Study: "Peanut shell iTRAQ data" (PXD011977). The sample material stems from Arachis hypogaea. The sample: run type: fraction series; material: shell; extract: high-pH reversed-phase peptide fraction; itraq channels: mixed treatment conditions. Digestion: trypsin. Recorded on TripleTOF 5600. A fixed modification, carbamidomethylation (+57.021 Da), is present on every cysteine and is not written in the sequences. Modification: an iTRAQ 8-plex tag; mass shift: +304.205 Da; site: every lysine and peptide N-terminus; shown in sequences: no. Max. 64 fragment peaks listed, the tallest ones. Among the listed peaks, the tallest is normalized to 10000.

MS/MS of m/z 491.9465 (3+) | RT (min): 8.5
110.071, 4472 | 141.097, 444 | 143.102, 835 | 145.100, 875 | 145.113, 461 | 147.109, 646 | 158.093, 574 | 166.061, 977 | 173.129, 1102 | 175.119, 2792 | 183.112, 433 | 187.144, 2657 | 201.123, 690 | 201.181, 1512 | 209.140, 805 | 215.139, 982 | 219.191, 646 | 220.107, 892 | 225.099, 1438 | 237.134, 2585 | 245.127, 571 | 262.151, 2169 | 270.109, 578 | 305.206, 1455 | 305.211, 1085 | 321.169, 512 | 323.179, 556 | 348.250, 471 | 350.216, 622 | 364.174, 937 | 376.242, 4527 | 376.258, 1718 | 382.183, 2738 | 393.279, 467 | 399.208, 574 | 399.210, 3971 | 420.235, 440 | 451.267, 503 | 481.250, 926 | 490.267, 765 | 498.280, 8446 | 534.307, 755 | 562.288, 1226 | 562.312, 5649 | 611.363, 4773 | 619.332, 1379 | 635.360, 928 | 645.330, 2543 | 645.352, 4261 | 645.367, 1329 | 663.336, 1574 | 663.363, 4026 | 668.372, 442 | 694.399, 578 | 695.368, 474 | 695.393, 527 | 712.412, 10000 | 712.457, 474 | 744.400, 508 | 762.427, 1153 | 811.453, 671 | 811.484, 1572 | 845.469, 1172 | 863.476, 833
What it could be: {"ADATVTIVHSR": "firm, 99%"}
Molecular formula: C56[13C]7H108N19[15N]O20
Mass error: -5.2 ppm
Share of listed intensity explained: 71%
Backbone bonds with an ion: 8 of 10
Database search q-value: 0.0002
Order taken from the database: A1-A3
What each peak is:
110.071, 4472 = H immonium | 141.097, 444 = ? | 143.102, 835 = ? | 145.100, 875 = ? | 145.113, 461 = ? | 147.109, 646 = ? | 158.093, 574 = y1-NH3 | 166.061, 977 = ? | 173.129, 1102 = int TV-CO | 175.119, 2792 = y1 | 183.112, 433 = int TV-H2O | 187.144, 2657 = int TI-CO | 201.123, 690 = int TV | 201.181, 1512 = ? | 209.140, 805 = int VH-CO | 215.139, 982 = int TI | 219.191, 646 = ? | 220.107, 892 = ? | 225.099, 1438 = int HS | 237.134, 2585 = int VH | 245.127, 571 = y2-NH3 | 262.151, 2169 = y2 | 270.109, 578 = ? | 305.206, 1455 = ? | 305.211, 1085 = tag ion | 321.169, 512 = ? | 323.179, 556 = ? | 348.250, 471 = a1 | 350.216, 622 = int IVH | 364.174, 937 = ? | 376.242, 4527 = ? | 376.258, 1718 = ? | 382.183, 2738 = y3-NH3 | 393.279, 467 = ? | 399.208, 574 = ? | 399.210, 3971 = y3 | 420.235, 440 = ? | 451.267, 503 = int TIVH | 481.250, 926 = y4-NH3 | 490.267, 765 = ? | 498.280, 8446 = y4 | 534.307, 755 = ? | 562.288, 1226 = ? | 562.312, 5649 = b3 | 611.363, 4773 = y5 | 619.332, 1379 = ? | 635.360, 928 = a4 | 645.330, 2543 = ? | 645.352, 4261 = b4-H2O | 645.367, 1329 = ? | 663.336, 1574 = ? | 663.363, 4026 = b4 | 668.372, 442 = ? | 694.399, 578 = y6-H2O | 695.368, 474 = ? | 695.393, 527 = y6-NH3 | 712.412, 10000 = y6 | 712.457, 474 = ? | 744.400, 508 = ? | 762.427, 1153 = b5 | 811.453, 671 = ? | 811.484, 1572 = y7 | 845.469, 1172 = b6-H2O | 863.476, 833 = b6